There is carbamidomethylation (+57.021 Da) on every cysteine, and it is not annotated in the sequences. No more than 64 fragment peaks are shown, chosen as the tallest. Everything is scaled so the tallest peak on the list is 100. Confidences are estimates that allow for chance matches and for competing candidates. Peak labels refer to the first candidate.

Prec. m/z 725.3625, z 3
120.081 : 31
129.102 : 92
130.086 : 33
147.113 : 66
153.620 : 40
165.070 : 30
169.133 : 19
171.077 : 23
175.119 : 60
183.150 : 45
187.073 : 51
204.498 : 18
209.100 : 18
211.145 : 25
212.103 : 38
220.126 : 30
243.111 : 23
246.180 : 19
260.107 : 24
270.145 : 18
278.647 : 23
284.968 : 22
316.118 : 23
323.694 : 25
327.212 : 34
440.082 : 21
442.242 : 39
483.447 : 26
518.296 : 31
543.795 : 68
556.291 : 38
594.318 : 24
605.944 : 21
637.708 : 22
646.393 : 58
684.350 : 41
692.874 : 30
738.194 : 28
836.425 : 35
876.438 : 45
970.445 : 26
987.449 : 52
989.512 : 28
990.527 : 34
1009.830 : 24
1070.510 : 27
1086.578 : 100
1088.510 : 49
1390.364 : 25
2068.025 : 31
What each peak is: y1 +R at 175.12, y4 +ETI at 518.30, y5 +K at 646.39, y5²⁺ at 323.69, y7 +DD at 876.44, y8 +I at 989.51, y9 +P at 1086.58, y9²⁺ at 543.80, y10²⁺ +T at 594.32, b3 +RAV at 327.21, b4 +D at 442.24, b5 +N at 556.29, b5²⁺ at 278.65, b6 +Q at 684.35, b9 +TSD at 987.45, b10 +T at 1088.51, int(PI-CO) at 183.15, int(PI) at 211.15, int(NQ) at 243.11
Plausible peptides:
1) RAVDNQTSDTPIDDKETIR [0.99]
PTMs: none; Error: +2.1 ppm; Bonds covered: 11 of 18; Neutral mass: 2173.066 Da

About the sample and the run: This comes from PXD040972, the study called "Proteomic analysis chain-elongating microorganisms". Experimental condition: organism: Clostridium kluyveri-dominated enrichment culture; material: cell pellet; medium: mineral medium. Digestion protease: trypsin. MS2 spectra: HCD, acquired on Q Exactive.